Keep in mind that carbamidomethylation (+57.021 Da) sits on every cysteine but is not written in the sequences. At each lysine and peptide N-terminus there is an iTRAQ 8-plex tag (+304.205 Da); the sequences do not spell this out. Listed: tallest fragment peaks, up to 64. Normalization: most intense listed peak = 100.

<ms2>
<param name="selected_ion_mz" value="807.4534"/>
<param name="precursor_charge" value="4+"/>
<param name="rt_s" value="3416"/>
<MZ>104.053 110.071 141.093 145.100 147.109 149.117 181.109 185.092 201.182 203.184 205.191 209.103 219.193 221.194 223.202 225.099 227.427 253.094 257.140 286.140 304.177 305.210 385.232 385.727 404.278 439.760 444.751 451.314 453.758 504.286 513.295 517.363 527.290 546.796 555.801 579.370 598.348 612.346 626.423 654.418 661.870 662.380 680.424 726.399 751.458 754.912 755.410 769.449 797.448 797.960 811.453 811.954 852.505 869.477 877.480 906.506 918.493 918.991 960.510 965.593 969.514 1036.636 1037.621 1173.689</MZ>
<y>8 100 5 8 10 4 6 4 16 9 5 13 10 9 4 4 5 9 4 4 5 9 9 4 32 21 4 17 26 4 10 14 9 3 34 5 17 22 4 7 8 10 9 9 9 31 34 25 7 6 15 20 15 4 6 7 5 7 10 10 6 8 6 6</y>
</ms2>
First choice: VIHDHFGIVEGLMTTVHAITATQK - 99%
Molecular formula: C131[13C]14H236N38[15N]2O40S | Calculated monoisotopic mass: 3225.7794 Da | Mass error: +1.6 ppm | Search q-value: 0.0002
Fragment ions:
104.053: Imm-M
110.071: Imm-H
181.109: int(HA-CO)
209.103: int(HA)
225.099: int(HD-CO)
253.094: int(HD)
286.140: int(VEG)
305.210: tag ion
385.232: b4++
404.278: b1
444.751: b5-H2O++
451.314: y1
453.758: b5++
517.363: b2
527.290: b6++
546.796: b7-H2O++
555.801: b7++
579.370: y2
612.346: b8++
626.423: a3
654.418: b3
661.870: b9++
680.424: y3
726.399: b10++
751.458: y4
754.912: b11++
755.410: b11++ isotope
769.449: b4
811.453: b12++
811.954: b12++ isotope
852.505: y5
906.506: b5
918.493: b14-H2O++
918.991: b14-H2O++ isotope
965.593: y6
1036.636: y7
1173.689: y8

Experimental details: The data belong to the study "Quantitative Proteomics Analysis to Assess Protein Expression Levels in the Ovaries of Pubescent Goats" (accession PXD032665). Taxonomy: Capra hircus. Sample details: strain: Anhui white goat; material: ovary; itraq mix: prepubertal and pubertal ovaries. Enzyme used for proteolysis: trypsin. Instrument | Q Exactive HF.